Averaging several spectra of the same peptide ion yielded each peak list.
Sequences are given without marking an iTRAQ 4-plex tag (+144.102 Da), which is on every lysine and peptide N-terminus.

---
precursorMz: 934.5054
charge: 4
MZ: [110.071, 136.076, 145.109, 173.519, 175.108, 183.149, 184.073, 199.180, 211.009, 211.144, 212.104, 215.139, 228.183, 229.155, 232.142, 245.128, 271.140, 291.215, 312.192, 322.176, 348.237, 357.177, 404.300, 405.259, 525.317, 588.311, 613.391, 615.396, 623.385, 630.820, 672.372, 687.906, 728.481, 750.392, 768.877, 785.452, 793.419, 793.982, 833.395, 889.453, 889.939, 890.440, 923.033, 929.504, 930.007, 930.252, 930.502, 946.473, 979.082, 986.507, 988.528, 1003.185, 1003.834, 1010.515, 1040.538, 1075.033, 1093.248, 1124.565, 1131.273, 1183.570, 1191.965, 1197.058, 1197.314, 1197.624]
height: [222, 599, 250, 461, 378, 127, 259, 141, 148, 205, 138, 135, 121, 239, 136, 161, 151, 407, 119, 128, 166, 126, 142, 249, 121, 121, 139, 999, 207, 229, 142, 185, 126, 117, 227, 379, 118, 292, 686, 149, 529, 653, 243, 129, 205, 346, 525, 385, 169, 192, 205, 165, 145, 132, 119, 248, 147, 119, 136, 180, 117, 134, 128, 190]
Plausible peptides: {"SLNESVSRQDFEELIQEVIENMKIPINK": 0.99}
Modifications: only the fixed ones
Molecular formula: C155[13C]9H272N41[15N]3O52S
Theoretical neutral mass: 3733.9926 Da
Explained intensity: 54%
Backbone bonds with an ion: 16 of 27
Peak identities:
  145.109 tag ion
  183.149 int IP-CO
  211.144 int IP
  232.142 b1
  291.215 y1
  357.177 int LNE
  405.259 y2
  588.311 b4
  615.396 y4
  623.385 y8²⁺
  630.820 b10²⁺
  687.906 y9²⁺
  728.481 y5
  768.877 b12²⁺
  793.982 y11²⁺
  833.395 b13²⁺
  889.939 b14²⁺
  890.440 b14²⁺+i
  930.007 prec-H2O⁴⁺
  930.252 prec-NH3⁴⁺
  930.502 prec-NH3⁴⁺+i
  946.473 b15²⁺
  979.082 y14²⁺
  1003.185 b23³⁺
  1010.515 b16²⁺
  1075.033 b17²⁺
  1124.565 b18²⁺

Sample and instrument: The material is from Plasmodium falciparum. Dissociation method: HCD.